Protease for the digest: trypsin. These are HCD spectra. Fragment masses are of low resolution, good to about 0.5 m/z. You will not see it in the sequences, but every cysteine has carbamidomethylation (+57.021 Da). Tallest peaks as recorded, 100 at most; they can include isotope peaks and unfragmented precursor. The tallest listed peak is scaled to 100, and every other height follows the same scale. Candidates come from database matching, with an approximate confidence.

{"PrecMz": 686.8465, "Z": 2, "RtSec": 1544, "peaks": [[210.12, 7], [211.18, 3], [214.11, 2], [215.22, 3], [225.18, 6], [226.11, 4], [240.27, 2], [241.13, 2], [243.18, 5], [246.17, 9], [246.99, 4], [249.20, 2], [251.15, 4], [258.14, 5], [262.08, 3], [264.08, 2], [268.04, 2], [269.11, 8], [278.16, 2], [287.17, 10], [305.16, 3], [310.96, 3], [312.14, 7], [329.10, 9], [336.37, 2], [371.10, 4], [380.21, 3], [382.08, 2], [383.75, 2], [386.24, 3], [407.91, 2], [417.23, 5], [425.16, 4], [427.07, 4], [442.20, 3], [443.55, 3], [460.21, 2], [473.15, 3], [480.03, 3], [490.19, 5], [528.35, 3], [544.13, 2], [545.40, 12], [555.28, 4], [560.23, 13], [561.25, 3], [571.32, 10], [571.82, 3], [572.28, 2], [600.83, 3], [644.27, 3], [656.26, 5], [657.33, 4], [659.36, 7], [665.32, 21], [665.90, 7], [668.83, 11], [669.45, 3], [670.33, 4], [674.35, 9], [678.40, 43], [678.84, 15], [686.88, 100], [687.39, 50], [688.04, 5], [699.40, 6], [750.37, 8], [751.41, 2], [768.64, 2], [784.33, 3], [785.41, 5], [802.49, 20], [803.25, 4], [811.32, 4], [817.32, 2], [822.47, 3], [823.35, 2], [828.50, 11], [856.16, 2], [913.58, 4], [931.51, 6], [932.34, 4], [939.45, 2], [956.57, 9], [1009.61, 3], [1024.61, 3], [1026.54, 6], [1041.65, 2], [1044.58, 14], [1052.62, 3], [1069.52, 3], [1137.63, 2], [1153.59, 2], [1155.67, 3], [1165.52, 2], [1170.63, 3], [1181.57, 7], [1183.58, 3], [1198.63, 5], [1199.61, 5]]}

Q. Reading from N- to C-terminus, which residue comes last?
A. That is arginine (R).

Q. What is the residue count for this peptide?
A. A total of 10 residues.

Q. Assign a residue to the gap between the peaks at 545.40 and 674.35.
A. For a gap of 128.95, the match is glutamate (E), with residue mass 129.04.

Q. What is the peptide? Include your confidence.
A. (carb)-ERLEQEQLER 90%

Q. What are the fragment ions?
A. [(802.49, "y6"), (1044.58, "y8"), (545.40, "y4"), (828.50, "b6"), (287.17, "y2-17"), (571.32, "b4"), (329.10, "b2"), (956.57, "b7"), (674.35, "y5"), (1181.57, "b9-17"), (312.14, "b2-17"), (699.40, "b5"), (1026.54, "y8-18"), (931.51, "y7"), (417.23, "y3"), (1198.63, "b9"), (785.41, "y6-17"), (1199.61, "b9 M+1"), (811.32, "b6-17"), (1170.63, "a9"), (442.20, "b3"), (1183.58, "y9-17"), (1052.62, "b8-17"), (600.83, "y9^2"), (528.35, "y4-17"), (1069.52, "b8"), (939.45, "b7-17")]

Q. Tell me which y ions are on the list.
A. y3, y4, y5, y6, y7, y8 and y9.

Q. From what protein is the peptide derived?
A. Protein enabled homolog (ENAH, Q8N8S7), residues 184 to 193.